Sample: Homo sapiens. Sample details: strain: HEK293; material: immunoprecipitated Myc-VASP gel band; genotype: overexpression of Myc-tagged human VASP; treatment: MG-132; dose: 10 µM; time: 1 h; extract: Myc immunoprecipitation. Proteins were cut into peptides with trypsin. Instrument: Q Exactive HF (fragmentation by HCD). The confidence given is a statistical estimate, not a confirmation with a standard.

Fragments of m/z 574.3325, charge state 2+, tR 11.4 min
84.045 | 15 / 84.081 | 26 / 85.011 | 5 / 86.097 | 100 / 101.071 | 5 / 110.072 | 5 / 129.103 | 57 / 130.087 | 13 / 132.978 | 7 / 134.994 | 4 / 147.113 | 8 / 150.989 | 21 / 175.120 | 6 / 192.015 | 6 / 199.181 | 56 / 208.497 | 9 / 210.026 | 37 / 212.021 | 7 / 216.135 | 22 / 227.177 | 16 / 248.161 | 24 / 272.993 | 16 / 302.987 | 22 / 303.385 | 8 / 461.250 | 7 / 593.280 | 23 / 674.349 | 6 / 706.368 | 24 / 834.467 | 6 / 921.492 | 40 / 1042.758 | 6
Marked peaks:
86.097  Imm-L/I
129.103  y1-H2O
199.181  a2
921.492  y8
84.081  Imm-K-NH3
706.368  y6
248.161  y2
593.280  y5
216.135  internal-SK
227.177  b2
84.045  Imm-E-H2O
130.087  y1-NH3
147.113  y1
461.250  y8 2+
834.467  y7
Leading candidate: ILSKLSEETK
Reliability: near certain
Competing matches: n/a
Chemical formula: C50H90N12O18; Theoretical neutral mass: 1146.6496 Da; Error: +0.7 ppm; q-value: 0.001; Stretches of unproven order: S6-E8